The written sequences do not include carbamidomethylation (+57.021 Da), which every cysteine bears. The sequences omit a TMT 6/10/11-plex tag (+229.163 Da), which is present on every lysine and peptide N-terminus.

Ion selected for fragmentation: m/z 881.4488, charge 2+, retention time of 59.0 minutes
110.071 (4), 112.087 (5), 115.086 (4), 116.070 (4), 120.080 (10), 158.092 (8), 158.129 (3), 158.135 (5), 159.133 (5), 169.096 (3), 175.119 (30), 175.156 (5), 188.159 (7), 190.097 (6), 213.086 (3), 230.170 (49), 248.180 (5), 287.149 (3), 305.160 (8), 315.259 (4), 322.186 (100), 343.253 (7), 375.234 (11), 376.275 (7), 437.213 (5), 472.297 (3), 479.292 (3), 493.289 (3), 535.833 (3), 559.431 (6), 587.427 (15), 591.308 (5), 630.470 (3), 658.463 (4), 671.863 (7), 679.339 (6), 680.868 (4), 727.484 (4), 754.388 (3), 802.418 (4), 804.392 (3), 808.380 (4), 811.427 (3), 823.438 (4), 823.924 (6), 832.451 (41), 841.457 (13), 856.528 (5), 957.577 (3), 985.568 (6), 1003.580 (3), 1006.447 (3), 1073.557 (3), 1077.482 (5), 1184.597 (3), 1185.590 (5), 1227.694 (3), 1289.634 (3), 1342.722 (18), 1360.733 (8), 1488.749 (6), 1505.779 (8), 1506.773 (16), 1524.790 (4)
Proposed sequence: KAS(+79.97)EEIEDFR (prob. 0.99)
Modified residues: phosphorylation on S3
Chemical formula: C68[13C]8H123N16[15N]2O27P
Monoisotopic mass: 1760.8752 Da
Precursor mass error: +4.5 ppm
Share of listed intensity explained: 63%
Cleavages seen: 7 of 9
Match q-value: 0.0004
Species: Homo sapiens
Neutral mass: 1760.883 Da
Stretches of unproven order: S3-E4, I6-E7
Fragment matches:
110.071 4 none
112.087 5 imm(R-NH3)
115.086 4 none
116.070 4 none
120.080 10 imm(F)
158.092 8 y1-NH3
158.129 3 none
158.135 5 none
159.133 5 none
169.096 3 none
175.119 30 y1
175.156 5 none
188.159 7 none
190.097 6 none
213.086 3 none
230.170 49 cleaved tag
248.180 5 none
287.149 3 none
305.160 8 y2-NH3
315.259 4 none
322.186 100 y2
343.253 7 none
375.234 11 none
376.275 7 none
437.213 5 y3
472.297 3 none
479.292 3 none
493.289 3 b5-H3PO4^2
535.833 3 none
559.431 6 a1
587.427 15 b1
591.308 5 none
630.470 3 a2
658.463 4 b2
671.863 7 b8-H3PO4^2
679.339 6 y5
680.868 4 none
727.484 4 b3-H3PO4
754.388 3 none
802.418 4 none
804.392 3 none
808.380 4 y6
811.427 3 none
823.438 4 none
823.924 6 none
832.451 41 precursor-H3PO4^2
841.457 13 none
856.528 5 b4-H3PO4
957.577 3 none
985.568 6 b5-H3PO4
1003.580 3 none
1006.447 3 y8-H3PO4
1073.557 3 none
1077.482 5 y9-H3PO4
1184.597 3 none
1185.590 5 none
1227.694 3 b7-H3PO4
1289.634 3 none
1342.722 18 b8-H3PO4
1360.733 8 none
1488.749 6 none
1505.779 8 none
1506.773 16 none
1524.790 4 none

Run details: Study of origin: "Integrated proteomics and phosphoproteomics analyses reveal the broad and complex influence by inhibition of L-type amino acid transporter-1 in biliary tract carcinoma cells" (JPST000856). The sample originates from Homo sapiens. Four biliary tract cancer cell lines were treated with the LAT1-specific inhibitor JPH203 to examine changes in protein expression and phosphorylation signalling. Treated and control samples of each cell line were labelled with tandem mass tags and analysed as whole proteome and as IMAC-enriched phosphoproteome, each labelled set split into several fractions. Recorded for this sample: strain: KKU-213; material: biliary tract cancer cells; extract: IMAC phosphopeptide enrichment. Proteins were digested with trypsin. Measured on Q Exactive.